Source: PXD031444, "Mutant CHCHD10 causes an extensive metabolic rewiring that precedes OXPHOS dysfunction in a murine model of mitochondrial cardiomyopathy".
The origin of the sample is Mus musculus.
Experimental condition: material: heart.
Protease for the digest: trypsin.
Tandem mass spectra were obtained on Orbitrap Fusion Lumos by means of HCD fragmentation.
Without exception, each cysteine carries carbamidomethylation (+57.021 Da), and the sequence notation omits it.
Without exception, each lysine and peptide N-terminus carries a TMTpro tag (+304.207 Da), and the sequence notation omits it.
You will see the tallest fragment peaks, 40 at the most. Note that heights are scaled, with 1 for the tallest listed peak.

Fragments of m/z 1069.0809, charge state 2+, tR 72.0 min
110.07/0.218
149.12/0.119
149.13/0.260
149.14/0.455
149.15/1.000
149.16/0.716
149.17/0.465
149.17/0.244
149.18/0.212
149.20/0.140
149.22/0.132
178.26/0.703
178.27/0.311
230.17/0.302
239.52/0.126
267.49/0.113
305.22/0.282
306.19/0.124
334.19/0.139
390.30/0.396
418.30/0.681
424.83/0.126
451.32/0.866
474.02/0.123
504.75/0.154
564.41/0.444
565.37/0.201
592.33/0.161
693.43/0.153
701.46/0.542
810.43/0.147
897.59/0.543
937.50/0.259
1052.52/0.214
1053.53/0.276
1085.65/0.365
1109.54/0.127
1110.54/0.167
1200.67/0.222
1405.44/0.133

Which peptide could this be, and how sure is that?
LFQEDN[Deamidated]GMPVHLK [firm]

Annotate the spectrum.
451.32 [y1 +K], 564.41 [y2 +L], 701.46 [y3 +H], 897.59 [y5 +PV], 1085.65 [y7 +GM], 1200.67 [y8 +N[Deamidated]], 418.30 [b1 +L], 565.37 [b2 +F], 693.43 [b3 +Q], 937.50 [b5 +ED], 1052.52 [b6 +N[Deamidated]], 1109.54 [b7 +G], 592.33 [y8-NH3(2+)], 390.30 [a1], 334.19 [int PVH], 110.07 [imm(H)], 305.22 [tag ion], 1053.53 [b6+i], 1110.54 [b7+i]